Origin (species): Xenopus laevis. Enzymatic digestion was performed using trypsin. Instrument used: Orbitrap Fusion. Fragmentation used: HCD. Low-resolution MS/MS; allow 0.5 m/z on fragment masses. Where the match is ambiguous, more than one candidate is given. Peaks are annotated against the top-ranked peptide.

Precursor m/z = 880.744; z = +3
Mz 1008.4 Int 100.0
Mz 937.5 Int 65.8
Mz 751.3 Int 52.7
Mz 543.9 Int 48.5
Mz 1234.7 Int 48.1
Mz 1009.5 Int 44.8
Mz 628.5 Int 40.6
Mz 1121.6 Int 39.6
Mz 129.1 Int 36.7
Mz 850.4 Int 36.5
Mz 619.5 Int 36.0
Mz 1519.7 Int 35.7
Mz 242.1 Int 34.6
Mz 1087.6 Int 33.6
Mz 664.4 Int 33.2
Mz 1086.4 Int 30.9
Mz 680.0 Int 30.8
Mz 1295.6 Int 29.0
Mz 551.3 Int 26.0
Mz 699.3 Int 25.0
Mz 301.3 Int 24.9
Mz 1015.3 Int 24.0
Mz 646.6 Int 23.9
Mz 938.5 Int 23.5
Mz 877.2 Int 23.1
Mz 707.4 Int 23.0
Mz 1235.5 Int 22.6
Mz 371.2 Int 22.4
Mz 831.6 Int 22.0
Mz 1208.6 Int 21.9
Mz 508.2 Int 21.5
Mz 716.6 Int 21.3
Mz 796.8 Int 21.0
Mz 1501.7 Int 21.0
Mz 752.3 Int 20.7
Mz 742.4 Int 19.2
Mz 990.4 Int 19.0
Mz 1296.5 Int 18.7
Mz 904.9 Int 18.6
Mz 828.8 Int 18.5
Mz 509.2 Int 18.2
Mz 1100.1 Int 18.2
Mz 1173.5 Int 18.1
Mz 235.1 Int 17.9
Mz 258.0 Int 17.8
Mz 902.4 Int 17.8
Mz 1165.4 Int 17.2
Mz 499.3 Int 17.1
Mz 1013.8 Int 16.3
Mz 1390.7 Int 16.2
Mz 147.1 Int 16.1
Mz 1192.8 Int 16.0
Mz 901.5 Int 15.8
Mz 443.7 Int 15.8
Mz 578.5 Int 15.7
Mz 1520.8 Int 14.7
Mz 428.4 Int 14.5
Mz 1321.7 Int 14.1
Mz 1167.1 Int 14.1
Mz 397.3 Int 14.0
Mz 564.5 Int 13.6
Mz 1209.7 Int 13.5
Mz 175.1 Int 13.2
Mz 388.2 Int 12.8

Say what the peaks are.
147.1 y1
301.3 y3
388.2 y4
551.3 y5
751.3 y7
850.4 y8
937.5 y9
1008.4 y10
1121.6 y11
1208.6 y12
1295.6 y13
901.5 b7
1015.3 b8
508.2 b8++
1086.4 b9
543.9 b9++
1173.5 b10
1519.7 b14
129.1 y1-H2O
371.2 y4-NH3
990.4 y10-H2O
664.4 b12-H2O++
752.3 y7 M+1
938.5 y9 M+1
1009.5 y10 M+1
1209.7 y12 M+1
1296.5 y13 M+1
1520.8 b14 M+1

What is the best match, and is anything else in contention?
- NAERDWENASTASSIASVAEYSGPK [99%]

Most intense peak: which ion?
Peak at m/z 1008.4, assigned y10: the last 10 residues (ASVAEYSGPK), charge 1+.